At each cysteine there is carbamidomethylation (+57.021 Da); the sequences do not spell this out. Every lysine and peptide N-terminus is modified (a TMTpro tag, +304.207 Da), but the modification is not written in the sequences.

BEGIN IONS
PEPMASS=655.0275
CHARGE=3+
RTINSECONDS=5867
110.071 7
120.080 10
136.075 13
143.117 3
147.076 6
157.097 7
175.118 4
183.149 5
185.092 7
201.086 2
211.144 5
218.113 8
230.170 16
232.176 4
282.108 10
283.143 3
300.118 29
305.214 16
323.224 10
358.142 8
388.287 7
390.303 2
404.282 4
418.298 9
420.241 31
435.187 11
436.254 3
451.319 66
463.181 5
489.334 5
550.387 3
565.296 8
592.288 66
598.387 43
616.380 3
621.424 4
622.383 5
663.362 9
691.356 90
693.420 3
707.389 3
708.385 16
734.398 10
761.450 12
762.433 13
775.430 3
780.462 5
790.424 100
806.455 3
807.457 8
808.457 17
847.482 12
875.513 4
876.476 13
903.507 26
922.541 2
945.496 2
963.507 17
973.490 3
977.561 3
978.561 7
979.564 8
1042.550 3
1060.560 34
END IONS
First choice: N[Deamidated]GDVVIPSDYFK
Confidence: 99%
Close rivals: none
Mods: deamidation on N1; Molecular formula: C78[13C]14H141N15[15N]4O27; Calculated monoisotopic mass: 1962.0595 Da; Error: +0.6 ppm; Bond coverage: 10 of 11; Taxon: Mus musculus; Order not fixed by the main ion series: G2-D3
Explained peaks: 790.424 = b(5); 691.356 = b(4); 451.319 = y(1); 592.288 = b(3); 598.387 = y(2); 1060.560 = y(6); 420.241 = b(1); 300.118 = int(PSD); 903.507 = b(6); 963.507 = y(5); 305.214 = cleaved tag; 762.433 = a(5); 136.075 = imm(Y); 876.476 = y(4); 761.450 = y(3); 120.080 = imm(F); 282.108 = int(PSD-H2O); 663.362 = a(4); 157.097 = int(PS-CO); 185.092 = int(PS); 463.181 = int(PSDY); 183.149 = int(IP-CO); 211.144 = int(IP); 875.513 = a(6); 1042.550 = y(6)-H2O; 945.496 = y(5)-H2O

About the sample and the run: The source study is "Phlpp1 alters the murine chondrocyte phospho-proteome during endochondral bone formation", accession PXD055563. Sample from Mus musculus. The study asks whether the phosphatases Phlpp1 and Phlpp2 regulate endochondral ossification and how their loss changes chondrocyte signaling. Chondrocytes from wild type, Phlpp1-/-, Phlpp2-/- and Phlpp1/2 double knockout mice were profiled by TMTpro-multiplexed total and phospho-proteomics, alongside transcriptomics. Digest: trypsin. The instrument used was Orbitrap Fusion Lumos.